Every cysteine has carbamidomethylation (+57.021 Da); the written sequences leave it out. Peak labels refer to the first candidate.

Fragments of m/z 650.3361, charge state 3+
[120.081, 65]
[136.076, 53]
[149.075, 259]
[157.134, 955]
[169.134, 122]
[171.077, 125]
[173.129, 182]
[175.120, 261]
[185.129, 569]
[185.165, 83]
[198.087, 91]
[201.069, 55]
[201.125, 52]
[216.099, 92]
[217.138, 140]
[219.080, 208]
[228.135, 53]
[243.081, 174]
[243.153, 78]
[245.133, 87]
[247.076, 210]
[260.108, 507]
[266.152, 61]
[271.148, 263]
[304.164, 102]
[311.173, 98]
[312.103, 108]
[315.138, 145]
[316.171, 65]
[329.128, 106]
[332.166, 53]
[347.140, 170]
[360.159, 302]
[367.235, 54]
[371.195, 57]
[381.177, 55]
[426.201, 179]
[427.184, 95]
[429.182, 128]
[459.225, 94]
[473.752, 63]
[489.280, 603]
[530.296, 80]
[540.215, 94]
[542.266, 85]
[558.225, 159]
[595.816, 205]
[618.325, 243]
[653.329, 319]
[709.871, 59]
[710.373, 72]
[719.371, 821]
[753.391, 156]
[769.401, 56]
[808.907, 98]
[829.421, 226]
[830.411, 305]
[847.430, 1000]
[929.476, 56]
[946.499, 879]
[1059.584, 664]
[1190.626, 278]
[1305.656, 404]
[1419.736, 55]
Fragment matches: 157.134 (a2); 173.129 (int. SL-CO); 175.120 (y1); 185.129 (b2); 198.087 (int. QS-H2O); 201.125 (int. SL); 216.099 (int. QS); 217.138 (int. LM-CO); 219.080 (int. N(+0.98)M-CO); 228.135 (int. VQ); 245.133 (int. LM); 247.076 (int. N(+0.98)M); 260.108 (int. MQ); 304.164 (y2); 316.171 (b3); 329.128 (int. MQS-H2O); 347.140 (int. MQS); 360.159 (int. LN(+0.98)M); 473.752 (y8++); 489.280 (y4); 530.296 (y9++); 595.816 (y10++); 618.325 (y5); 653.329 (y11++); 709.871 (y12++); 710.373 (y12++ M+1); 719.371 (y6); 753.391 (y13++); 808.907 (y14-NH3++); 829.421 (y7-H2O); 830.411 (y7-NH3); 847.430 (y7); 929.476 (y8-NH3); 946.499 (y8); 1059.584 (y9); 1190.626 (y10); 1305.656 (y11)
Peptide candidates:
#1 ALMQSLN(+0.98)MLVQTEGKER, 0.99
Elemental formula: C81H141N23O28S2 | Theoretical neutral mass: 1947.9758 Da | Error: +5.5 ppm | Matched intensity: 79% | Cleavages seen: 14 of 16 | Neutral mass: 1947.986 Da | Residues the ladder does not order: A1-L2, G14-K15

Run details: The sample is from Homo sapiens. Enzymatic digestion was performed using trypsin. Acquired with HCD fragmentation.